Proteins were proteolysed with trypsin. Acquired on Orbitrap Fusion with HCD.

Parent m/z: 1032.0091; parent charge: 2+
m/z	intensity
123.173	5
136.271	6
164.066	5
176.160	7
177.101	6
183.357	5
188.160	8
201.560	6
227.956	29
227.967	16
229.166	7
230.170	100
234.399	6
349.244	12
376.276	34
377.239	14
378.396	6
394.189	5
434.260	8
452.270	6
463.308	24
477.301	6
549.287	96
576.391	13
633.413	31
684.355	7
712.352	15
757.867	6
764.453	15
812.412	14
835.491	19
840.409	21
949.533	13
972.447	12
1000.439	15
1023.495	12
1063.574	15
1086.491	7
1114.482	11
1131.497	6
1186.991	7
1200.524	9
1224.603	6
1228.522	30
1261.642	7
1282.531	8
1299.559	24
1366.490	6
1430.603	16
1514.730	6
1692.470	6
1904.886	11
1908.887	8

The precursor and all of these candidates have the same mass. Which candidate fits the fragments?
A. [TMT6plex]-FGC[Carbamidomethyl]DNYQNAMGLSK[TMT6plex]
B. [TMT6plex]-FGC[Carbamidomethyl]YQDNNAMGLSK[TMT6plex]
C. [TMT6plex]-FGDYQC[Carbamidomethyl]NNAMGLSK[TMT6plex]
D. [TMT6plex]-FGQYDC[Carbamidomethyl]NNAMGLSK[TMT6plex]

Option C: [TMT6plex]-FGDYQC[Carbamidomethyl]NNAMGLSK[TMT6plex]. In terms of matched b and y ions, the counts are 13 for A, 15 for B, 20 for C and 16 for D.

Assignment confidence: very high
Identified fragments: intact tag at 230.170, b3 at 549.287, y1 at 376.276, y4 at 633.413, b8 at 1228.522, y2 at 463.308, b9 at 1299.559, b5 at 840.409, y6 at 835.491, b10 at 1430.603, y5 at 764.453, b4 at 712.352, b6 at 1000.439, y8 at 1063.574, a5 at 812.412, b1 at 377.239, y3 at 576.391, y7 at 949.533, precursor-NH3 2+ at 1023.495, a1 at 349.244, a6 at 972.447, b7 at 1114.482, a8 at 1200.524, b9-NH3 at 1282.531, b2 at 434.260, a7 at 1086.491, a4 at 684.355, y11 at 1514.730, y11 2+ at 757.867